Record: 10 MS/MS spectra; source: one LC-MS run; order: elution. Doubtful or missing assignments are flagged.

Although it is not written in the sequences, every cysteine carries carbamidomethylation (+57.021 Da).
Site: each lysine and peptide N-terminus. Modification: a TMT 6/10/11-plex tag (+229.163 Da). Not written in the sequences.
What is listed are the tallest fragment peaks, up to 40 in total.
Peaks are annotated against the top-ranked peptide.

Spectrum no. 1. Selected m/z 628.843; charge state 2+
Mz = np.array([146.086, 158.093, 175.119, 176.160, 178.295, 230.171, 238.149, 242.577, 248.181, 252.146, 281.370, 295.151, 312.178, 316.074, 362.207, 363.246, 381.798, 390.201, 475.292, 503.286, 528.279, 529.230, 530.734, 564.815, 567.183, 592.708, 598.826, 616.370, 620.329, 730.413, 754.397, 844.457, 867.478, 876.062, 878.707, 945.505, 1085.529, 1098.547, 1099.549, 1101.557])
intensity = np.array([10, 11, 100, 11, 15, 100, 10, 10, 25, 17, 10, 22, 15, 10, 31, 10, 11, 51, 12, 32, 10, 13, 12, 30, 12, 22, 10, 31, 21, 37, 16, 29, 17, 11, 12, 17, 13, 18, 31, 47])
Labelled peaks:
y1 175.119
intact tag 230.171
b1 390.201
b4 730.413
b2 503.286
b3 616.370
a1 362.207
b5 844.457
y2-NH3 295.151
parent-NH3²⁺ 620.329
b6 945.505
y7 867.478
y6 754.397
y2 312.178
a2 475.292
y1-NH3 158.093
Match: CIINNTHR, very strong, 99%

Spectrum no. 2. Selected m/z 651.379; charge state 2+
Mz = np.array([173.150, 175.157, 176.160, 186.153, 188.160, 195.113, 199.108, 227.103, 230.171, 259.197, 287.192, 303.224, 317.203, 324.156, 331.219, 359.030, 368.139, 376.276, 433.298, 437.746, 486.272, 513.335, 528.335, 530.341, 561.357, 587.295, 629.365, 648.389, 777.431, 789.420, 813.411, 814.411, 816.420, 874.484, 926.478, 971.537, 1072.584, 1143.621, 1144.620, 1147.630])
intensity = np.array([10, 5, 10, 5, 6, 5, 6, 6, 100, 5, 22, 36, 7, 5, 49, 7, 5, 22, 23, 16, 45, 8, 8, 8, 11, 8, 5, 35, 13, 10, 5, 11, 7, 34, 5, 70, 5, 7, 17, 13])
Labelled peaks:
intact tag 230.171
y1 376.276
b5 789.420
y2 513.335
b1 317.203
b6 926.478
Match: SLETEHK, moderate, 75%; or SEIETHK, very weak, 15%
The evidence is split between these peptides.

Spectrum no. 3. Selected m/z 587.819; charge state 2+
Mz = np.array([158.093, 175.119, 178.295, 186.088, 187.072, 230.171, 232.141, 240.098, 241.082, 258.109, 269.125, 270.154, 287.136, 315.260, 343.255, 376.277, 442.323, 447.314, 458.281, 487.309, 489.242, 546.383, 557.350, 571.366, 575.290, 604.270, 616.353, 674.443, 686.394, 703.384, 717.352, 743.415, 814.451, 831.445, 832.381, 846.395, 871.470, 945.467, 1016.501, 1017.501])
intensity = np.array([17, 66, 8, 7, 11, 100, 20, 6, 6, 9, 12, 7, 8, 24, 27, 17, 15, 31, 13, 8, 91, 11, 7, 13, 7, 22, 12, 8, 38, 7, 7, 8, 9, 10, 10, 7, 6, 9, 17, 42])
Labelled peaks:
intact tag 230.171
y4 489.242
y1 175.119
b4 686.394
y2 232.141
y1-NH3 158.093
b2 458.281
b5 814.451
y7 846.395
b3 557.350
y6 717.352
Match: VEVEQEGR, very strong, 99%

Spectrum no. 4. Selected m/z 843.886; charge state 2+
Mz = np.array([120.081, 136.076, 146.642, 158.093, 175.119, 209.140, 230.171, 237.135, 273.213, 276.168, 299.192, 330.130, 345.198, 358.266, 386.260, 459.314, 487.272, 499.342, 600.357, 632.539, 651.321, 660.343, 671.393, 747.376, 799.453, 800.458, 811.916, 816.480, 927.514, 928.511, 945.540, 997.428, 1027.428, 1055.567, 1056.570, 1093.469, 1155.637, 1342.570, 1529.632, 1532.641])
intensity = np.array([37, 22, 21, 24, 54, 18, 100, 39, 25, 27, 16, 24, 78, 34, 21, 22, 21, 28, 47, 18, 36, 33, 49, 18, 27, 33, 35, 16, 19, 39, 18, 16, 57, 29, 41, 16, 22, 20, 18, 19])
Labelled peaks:
intact tag 230.171
b1 345.198
y10 1027.428
y1 175.119
imm F 120.081
y7 651.321
b4 660.343
y1-NH3 158.093
y13 1342.570
b5 747.376
b8 1093.469
Match: DLSDSCEGTFGGGR, strong, 90%

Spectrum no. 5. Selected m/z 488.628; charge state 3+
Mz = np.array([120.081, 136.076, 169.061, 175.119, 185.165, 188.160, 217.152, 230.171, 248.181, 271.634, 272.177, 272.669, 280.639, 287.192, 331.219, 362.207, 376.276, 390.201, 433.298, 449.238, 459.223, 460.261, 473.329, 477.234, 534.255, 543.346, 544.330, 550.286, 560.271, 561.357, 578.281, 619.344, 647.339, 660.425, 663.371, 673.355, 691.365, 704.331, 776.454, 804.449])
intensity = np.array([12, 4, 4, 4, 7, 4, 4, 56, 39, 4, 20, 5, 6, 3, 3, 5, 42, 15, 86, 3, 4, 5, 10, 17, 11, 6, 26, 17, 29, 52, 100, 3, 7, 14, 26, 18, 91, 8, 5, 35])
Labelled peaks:
b3 578.281
b4 691.365
y2 433.298
intact tag 230.171
y3 561.357
y1 376.276
b5 804.449
b3-H2O 560.271
y3-NH3 544.330
a4 663.371
b4-H2O 673.355
a3 550.286
b2 477.234
b1 390.201
y4 660.425
y3-H2O 543.346
a5 776.454
a1 362.207
y3-NH3²⁺ 272.669
y2²⁺ 217.152
b2-H2O 459.223
a2 449.238
Match: CSTILVQGK, very strong, 99%

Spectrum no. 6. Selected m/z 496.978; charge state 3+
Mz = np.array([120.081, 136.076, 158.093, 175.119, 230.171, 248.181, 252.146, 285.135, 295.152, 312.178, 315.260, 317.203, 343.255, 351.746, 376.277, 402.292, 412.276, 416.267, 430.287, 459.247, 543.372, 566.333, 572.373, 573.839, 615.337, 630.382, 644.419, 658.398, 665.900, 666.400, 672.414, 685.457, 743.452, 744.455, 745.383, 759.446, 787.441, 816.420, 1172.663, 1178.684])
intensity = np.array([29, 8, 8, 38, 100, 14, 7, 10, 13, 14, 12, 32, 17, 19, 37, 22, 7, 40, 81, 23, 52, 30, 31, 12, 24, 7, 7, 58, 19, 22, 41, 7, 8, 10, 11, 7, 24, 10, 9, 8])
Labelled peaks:
intact tag 230.171
b2 430.287
b4 658.398
b3 543.372
y5²⁺ 416.267
y1 376.277
y3-NH3 572.373
b5 787.441
a2 402.292
y4²⁺ 351.746
b1 343.255
a1 315.260
y8²⁺ 573.839
b2-H2O 412.276
a5 759.446
y4-NH3 685.457
Match: LSLDELGRK, very strong, 99%
Probable co-eluting peptide: SILEAEGVFHR [z=3] - y1 175.119, y2 312.178, y3 459.247, y5 615.337, b4 672.414, b5 743.452

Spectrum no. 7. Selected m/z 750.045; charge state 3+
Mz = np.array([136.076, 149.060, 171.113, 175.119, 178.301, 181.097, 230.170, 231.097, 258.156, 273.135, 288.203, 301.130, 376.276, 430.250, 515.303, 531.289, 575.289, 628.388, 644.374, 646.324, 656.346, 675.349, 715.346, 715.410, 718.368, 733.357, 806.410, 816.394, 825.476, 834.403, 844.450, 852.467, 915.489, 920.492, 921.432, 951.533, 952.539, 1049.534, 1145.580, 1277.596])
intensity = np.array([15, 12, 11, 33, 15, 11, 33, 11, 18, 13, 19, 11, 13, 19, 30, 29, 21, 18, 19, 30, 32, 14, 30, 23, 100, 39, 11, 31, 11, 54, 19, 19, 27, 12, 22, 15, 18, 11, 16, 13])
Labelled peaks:
b6 834.403
b5 733.357
y1 175.119
intact tag 230.170
b6-H2O 816.394
b5-H2O 715.346
b4 646.324
y5 531.289
y9 915.489
y7 715.410
b3 575.289
y8 844.450
y6 644.374
y2 288.203
y11 1145.580
a6 806.410
internal TE 231.097
internal LG 171.113
Match: ESEASTPTATEAEALGGELR, very strong, 99%
Probable co-eluting peptide: LGDLYEEEM[Oxidation]R [z=2] - b3 515.303, b4 628.388, b6 920.492, b7 1049.534

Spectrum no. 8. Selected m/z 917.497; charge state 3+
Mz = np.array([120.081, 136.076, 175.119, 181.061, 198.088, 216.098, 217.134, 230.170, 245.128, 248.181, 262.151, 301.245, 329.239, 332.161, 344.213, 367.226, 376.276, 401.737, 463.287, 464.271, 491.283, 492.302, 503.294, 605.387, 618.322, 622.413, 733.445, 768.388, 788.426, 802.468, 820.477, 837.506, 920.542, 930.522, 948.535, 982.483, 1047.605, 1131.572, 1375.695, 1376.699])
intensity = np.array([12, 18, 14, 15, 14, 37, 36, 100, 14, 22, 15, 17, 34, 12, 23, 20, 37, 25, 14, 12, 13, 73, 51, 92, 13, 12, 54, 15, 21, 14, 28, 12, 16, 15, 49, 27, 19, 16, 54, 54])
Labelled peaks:
intact tag 230.170
b3 605.387
b2 492.302
b4 733.445
y12 isotope 1376.699
y12 1375.695
y4 503.294
b6 948.535
internal QS 216.098
internal PF-CO 217.134
b1 329.239
b5 820.477
y7 788.426
b7 1047.605
imm Y 136.076
a1 301.245
a6 920.542
y10 1131.572
y2 262.151
b6-H2O 930.522
y1 175.119
internal QS-H2O 198.088
internal PF 245.128
b5-H2O 802.468
y5 618.322
imm F 120.081
internal PFS 332.161
Match: VYLQSQVSQIPFSQQGLDIQSR, very strong, 99%

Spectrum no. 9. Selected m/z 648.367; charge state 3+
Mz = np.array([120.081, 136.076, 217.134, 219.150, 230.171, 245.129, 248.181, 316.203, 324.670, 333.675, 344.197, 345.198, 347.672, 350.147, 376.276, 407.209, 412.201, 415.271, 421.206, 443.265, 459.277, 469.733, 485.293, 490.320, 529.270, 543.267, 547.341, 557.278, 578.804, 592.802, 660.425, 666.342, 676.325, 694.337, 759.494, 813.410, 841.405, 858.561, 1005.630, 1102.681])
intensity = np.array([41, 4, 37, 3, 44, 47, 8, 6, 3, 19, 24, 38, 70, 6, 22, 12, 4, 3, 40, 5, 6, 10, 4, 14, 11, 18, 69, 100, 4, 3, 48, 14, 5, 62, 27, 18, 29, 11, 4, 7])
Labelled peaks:
b3 557.278
b4²⁺ 347.672
y3 547.341
b4 694.337
y4 660.425
internal FP 245.129
intact tag 230.171
imm F 120.081
b5²⁺ 421.206
b1 345.198
internal FP-CO 217.134
b5 841.405
y5 759.494
internal PFV 344.197
y1 376.276
b7²⁺ 543.267
a5 813.410
a4 666.342
y2 490.320
y6 858.561
b6²⁺ 469.733
y8 1102.681
internal PDH 350.147
internal PFVV 443.265
b4-H2O 676.325
y7 1005.630
b5-H2O²⁺ 412.201
b8²⁺ 592.802
Match: DPDHFPFVVLGNK, very strong, 99%

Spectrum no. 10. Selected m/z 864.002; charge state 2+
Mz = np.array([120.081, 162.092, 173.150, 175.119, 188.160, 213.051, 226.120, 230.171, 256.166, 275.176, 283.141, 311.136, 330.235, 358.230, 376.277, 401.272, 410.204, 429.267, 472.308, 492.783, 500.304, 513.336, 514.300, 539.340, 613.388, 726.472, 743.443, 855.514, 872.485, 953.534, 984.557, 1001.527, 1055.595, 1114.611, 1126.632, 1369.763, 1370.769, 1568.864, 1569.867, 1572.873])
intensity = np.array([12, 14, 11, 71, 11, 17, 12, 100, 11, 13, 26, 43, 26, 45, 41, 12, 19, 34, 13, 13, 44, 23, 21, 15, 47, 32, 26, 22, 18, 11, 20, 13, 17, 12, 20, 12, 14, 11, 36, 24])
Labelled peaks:
intact tag 230.171
y1 175.119
b4 613.388
b1 358.230
b3 500.304
b2 429.267
b5 726.472
a1 330.235
y7 743.443
b6 855.514
b9 1126.632
b7 984.557
y8 872.485
b8 1055.595
y13 isotope 1370.769
y9 1001.527
a3 472.308
y10 1114.611
y13 1369.763
a2 401.272
internal AAL 256.166
Match: QAALLEEAALLAER, very strong, 99%

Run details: Organism: Mus musculus. Sample conditions: material: spinal cord, Triton X-100 insoluble fraction; extract: 0.5% Triton X-100 insoluble fraction. Protease used: trypsin. Instrument | Orbitrap Fusion Lumos.